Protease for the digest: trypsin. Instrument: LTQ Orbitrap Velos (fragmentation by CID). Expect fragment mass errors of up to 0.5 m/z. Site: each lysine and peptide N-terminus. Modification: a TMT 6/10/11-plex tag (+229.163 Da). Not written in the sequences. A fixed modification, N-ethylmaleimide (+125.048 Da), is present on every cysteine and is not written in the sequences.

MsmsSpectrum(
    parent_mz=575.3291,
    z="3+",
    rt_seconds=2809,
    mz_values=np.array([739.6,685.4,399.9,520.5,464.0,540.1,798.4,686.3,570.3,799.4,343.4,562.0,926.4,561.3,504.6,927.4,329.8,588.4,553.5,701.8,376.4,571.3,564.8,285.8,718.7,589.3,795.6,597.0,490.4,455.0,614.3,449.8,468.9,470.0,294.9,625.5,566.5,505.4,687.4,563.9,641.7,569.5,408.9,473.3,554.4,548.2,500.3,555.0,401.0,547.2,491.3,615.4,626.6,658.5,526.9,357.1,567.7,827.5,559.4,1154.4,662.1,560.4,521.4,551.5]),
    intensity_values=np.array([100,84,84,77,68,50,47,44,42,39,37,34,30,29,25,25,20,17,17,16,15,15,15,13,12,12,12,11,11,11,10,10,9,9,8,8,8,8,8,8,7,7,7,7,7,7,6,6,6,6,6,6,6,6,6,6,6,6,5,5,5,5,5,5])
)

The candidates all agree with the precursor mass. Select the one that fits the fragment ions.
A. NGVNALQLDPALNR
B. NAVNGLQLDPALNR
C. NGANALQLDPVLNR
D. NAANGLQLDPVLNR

A fits best. Matched b and y ions by option: 15 for A, 11 for B, 5 for C and 1 for D.

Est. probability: 0.99
Fragment ions:
m/z 285.8: y5^2
m/z 343.4: y6^2 or b5^2
m/z 399.9: y7^2
m/z 464.0: y8^2 or b7^2
m/z 473.3: y4
m/z 500.3: b3
m/z 520.5: y9^2 or b8^2
m/z 570.3: y5
m/z 571.3: y5+i
m/z 614.3: b4
m/z 685.4: b5 or y6
m/z 718.7: b12^2
m/z 798.4: y7 or b6
m/z 926.4: y8 or b7